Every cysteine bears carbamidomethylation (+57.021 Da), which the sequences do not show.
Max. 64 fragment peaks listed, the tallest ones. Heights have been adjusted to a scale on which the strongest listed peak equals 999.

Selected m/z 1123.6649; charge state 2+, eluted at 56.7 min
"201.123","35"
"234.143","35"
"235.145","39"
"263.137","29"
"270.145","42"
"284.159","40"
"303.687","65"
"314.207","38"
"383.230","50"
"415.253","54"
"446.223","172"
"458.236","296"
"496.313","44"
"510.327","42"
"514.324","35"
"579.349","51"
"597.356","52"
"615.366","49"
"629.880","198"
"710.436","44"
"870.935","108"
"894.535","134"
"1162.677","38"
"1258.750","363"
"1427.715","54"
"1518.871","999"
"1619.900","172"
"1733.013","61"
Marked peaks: b2 = 201.123; b3-H2O = 270.145; SIL internal = 314.207; b4-H2O = 383.230; TSIL internal = 415.253; y4 = 458.236; b5-H2O = 496.313; b5 = 514.324; y12++ = 629.880; y8 = 894.535; y12 = 1258.750; y14 = 1518.871; y15 = 1619.900; y16 = 1733.013
Possible peptides:
* VTSILLTPYPPGIPLLIPGER: 0.90
PTMs: none
Theoretical neutral mass: 2245.3086 Da
Error: +3.0 ppm
Share of listed intensity explained: 75%
Bonds covered: 7 of 20

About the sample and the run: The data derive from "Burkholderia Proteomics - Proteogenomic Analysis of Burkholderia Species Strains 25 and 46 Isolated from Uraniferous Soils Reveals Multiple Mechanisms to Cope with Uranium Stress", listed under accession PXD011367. Material from Burkholderia sp. H5.7(2011) was analysed. The sample: strain: SRS-46; genome: SAMN08567954; material: cells; treatment: uranyl nitrate; dose: 1000 µM uranium; time: 1 day; medium: 4 M medium with 0.04% yeast extract. Protein cleavage by trypsin. The peptides were measured on Q Exactive.